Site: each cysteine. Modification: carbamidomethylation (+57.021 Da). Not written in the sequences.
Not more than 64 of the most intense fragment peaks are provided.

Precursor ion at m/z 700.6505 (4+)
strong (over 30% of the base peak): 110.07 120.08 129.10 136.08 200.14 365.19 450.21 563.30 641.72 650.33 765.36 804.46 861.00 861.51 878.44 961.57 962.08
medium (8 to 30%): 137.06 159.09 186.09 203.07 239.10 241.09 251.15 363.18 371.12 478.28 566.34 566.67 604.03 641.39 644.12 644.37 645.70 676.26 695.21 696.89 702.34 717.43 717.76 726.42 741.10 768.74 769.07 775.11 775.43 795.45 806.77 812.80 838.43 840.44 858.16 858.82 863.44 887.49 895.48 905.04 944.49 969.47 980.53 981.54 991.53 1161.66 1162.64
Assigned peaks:
imm(H) 110.07
imm(F) 120.08
internal AN 186.09
a2 200.14
internal DS 203.07
internal IH 251.15
y3 363.18
b3 365.19
y4 450.21
b4 478.28
y5 563.30
b17+++ 641.39
y6 650.33
b19+++ 717.43
y7 765.36
b7 795.45
y14++ 804.46
y23+++ 858.16
y15++ 861.00
y15++ 13C 861.51
y8 878.44
b16++ 905.04
b17++ 961.57
b17++ 13C 962.08
b9 980.53
y9 991.53
y21++ 1161.66
Call: NIHIFGLANVLHRPIILLDSLSGMR (0.99)
Modifications: none
Calculated monoisotopic mass: 2798.5742 Da
Mass error: -0.5 ppm
Backbone bonds with an ion: 14 of 24
Protein: Deubiquitinating protein VCPIP1 (VCPIP1, Q96JH7)
Location: 289-313
Residues the ladder does not order: N1-I2, F5-L7, A8-N9, H12-I16, G23-R25

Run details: The biological material was derived from Homo sapiens. Experimental condition: extract: K-GG peptide immunoprecipitation; treatment: none. Enzyme used for proteolysis: trypsin. MS/MS fragmentation: HCD.